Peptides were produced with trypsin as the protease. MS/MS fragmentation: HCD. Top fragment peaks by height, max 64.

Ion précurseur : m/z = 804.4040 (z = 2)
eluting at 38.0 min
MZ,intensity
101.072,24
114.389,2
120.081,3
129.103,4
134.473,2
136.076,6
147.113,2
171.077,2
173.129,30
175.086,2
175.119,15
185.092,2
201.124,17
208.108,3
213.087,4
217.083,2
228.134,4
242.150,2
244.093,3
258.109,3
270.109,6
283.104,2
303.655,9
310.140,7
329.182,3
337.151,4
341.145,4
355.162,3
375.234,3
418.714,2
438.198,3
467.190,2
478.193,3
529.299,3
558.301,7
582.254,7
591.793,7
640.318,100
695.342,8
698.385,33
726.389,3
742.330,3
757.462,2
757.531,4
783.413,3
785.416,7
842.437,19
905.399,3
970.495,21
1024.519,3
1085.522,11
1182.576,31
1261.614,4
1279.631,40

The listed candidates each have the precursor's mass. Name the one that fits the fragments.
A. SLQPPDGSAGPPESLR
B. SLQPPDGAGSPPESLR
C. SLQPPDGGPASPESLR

Option B. For the b and y ions, the match counts are 12 for A, 14 for B and 11 for C.

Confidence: 0.99
Peak labels: 101.072 Q immonium; 173.129 a2; 175.119 y1; 185.092 int. SP; 201.124 b2; 213.087 int. PD; 217.083 int. ES; 242.150 int. LQ; 244.093 int. DGA; 270.109 int. PDG; 310.140 int. PPD; 329.182 b3; 341.145 int. PDGA; 375.234 y3; 438.198 int. QPPD; 591.793 y12 2+; 640.318 y13 2+; 695.342 b7; 698.385 y6; 785.416 y7; 842.437 y8; 970.495 y10; 1085.522 y11; 1182.576 y12; 1261.614 y13-H2O; 1279.631 y13